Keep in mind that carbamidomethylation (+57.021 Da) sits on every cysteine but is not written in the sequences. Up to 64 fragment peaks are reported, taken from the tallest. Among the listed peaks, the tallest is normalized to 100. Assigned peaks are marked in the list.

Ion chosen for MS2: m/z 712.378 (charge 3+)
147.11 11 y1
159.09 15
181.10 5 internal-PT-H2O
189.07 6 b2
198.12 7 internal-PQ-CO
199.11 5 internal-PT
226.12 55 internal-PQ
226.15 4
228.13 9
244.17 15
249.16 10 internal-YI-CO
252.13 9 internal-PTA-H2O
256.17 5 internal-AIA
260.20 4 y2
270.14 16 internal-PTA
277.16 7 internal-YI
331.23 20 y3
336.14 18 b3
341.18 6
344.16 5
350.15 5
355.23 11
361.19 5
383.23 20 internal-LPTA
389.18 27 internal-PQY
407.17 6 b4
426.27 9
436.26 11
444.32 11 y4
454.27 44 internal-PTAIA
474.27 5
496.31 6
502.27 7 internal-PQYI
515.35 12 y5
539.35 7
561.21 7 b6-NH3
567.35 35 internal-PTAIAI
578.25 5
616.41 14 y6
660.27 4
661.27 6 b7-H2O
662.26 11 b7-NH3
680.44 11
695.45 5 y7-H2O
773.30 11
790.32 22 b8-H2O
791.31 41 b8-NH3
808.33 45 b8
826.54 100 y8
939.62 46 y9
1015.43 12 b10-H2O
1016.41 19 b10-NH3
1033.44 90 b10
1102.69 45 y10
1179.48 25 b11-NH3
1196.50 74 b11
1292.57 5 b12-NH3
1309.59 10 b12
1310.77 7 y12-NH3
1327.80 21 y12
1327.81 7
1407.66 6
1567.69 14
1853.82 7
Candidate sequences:
#1 MGFAGNTEPQYILPTAIAIK: secure
Theoretical neutral mass: 2134.1133 Da
Matched intensity: 84%
Neutral mass: 2134.112 Da

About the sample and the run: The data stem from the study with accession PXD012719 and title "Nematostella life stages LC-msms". Organism(s): Nematostella vectensis. The digestion used trypsin. MS used: Q Exactive. Fragments with a clear isotope pattern were recalculated as singly charged ions.